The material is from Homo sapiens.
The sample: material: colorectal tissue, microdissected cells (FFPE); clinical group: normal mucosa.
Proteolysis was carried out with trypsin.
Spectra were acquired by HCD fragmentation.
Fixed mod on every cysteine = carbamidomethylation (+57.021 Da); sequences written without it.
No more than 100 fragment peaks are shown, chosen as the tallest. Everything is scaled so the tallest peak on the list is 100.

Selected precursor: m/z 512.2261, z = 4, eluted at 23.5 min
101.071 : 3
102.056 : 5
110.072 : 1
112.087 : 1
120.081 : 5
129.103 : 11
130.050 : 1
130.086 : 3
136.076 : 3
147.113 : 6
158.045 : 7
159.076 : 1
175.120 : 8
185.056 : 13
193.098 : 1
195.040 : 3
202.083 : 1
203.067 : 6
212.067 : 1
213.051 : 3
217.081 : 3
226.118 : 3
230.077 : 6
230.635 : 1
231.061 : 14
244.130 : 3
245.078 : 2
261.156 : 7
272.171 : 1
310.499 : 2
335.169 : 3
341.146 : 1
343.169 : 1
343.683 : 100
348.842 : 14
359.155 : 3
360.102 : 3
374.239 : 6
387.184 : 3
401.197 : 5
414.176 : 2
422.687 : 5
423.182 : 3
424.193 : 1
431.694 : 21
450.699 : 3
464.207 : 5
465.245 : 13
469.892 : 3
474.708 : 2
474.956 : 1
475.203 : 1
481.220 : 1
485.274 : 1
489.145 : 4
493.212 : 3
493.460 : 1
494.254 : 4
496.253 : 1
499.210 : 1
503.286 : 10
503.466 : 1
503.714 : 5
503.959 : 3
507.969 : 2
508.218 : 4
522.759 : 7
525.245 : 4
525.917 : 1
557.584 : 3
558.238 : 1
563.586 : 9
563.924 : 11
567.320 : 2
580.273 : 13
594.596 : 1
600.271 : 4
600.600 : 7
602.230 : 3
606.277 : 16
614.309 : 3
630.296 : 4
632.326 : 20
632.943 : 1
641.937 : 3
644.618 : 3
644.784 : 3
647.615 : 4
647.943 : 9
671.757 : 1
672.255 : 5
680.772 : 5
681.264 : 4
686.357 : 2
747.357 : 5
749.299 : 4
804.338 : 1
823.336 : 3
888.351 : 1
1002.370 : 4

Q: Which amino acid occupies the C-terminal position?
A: Arginine, written R.

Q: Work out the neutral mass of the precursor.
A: Neutral mass: 2044.875 Da; formula: (m/z − 1.00728) × 4.

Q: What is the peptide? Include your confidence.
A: DNQDREEN(deam)DKDPERER
Confidence: almost certain
Other candidates: -

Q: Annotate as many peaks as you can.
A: imm. Q 101.071 | imm. E 102.056 | imm. R-NH3 112.087 | y1+ 175.120 | a2+ 202.083 | int. N(deam)D-CO 203.067 | b2-H2O+ 212.067 | b2-NH3+ 213.051 | int. EN(deam)-CO 217.081 | b2+ 230.077 | y3++ 230.635 | int. N(deam)D 231.061 | int. DK 244.130 | int. EN(deam) 245.078 | y7+++ 310.499 | y5-NH3++ 335.169 | y5++ 343.683 | y8+++ 348.842 | int. N(deam)DK 359.155 | int. EN(deam)D 360.102 | y9+++ 387.184 | y6++ 401.197 | y7++ 465.245 | int. EEN(deam)D 489.145 | p-NH3++++ 507.969 | p-NH3++++ iso1 508.218 | y8++ 522.759 | y12+++ 525.245 | y13+++ 563.586 | y13+++ iso1 563.924 | y9++ 580.273 | y14+++ 606.277 | y10++ 644.784 | b11-H2O++ 671.757 | b11-NH3++ 672.255 | b11++ 680.772 | y5+ 686.357 | b8+ 1002.370

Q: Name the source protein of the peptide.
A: Eukaryotic translation initiation factor 3 subunit A (EIF3A, Q14152), residues 1212 to 1227.

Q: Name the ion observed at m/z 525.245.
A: That's y12+++ at m/z 525.245, in other words the last 12 residues (REENDKDPERER), charge 3+.

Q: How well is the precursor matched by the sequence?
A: The mass error is +3.5 ppm, as the calculated m/z is 512.2243.